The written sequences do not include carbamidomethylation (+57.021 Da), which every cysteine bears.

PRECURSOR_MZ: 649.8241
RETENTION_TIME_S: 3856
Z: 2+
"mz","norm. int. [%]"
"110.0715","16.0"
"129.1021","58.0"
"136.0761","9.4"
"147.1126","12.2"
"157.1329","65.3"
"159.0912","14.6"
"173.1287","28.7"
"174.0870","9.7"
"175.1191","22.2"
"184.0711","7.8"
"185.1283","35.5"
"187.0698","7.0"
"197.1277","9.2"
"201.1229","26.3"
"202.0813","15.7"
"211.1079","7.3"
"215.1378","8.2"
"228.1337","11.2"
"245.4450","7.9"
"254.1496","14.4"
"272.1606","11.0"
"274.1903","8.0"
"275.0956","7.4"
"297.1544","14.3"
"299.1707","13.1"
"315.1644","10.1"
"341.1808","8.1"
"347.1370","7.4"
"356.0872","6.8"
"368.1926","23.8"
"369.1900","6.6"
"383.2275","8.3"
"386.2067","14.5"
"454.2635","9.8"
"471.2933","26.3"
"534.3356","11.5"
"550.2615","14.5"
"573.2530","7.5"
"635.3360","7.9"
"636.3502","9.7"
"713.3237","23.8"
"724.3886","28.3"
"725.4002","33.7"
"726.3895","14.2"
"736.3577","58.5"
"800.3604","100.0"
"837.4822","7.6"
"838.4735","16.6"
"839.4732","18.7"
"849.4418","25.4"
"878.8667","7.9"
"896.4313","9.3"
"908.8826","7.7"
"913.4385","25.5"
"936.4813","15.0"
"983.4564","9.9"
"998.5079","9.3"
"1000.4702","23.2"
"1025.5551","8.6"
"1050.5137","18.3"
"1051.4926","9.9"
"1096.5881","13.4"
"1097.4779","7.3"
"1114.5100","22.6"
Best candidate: ALNSLSYEM(+15.99)VR - 0.99
Theoretical neutral mass: 1297.6336 Da | Precursor error: +0.0 ppm | Bond coverage: 8 of 10 | Residues the ladder does not order: A1-L2, E8-M9
Interpreted peaks: y1 = 175.1191; y2 = 274.1903; y4 = 550.2615; y5 = 713.3237; y6 = 800.3604; y7 = 913.4385; y8 = 1000.4702; y9 = 1114.5100; b2 = 185.1283; b3 = 299.1707; b4 = 386.2067; y6-CH4SO = 736.3577; y7-CH4SO = 849.4418; y7-NH3 = 896.4313; y8-CH4SO = 936.4813; y8-NH3 = 983.4564; y9-CH4SO = 1050.5137; y9-NH3 = 1097.4779; b4-H2O = 368.1926; a2 = 157.1329; internal LNS-H2O = 297.1544; internal LNS = 315.1644; imm. Y = 136.0761

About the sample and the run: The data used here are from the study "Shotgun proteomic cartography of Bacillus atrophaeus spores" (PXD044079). This sample is of Bacillus atrophaeus ATCC 9372 origin. Proteolytic enzyme: trypsin. Spectra were acquired on Q Exactive HF.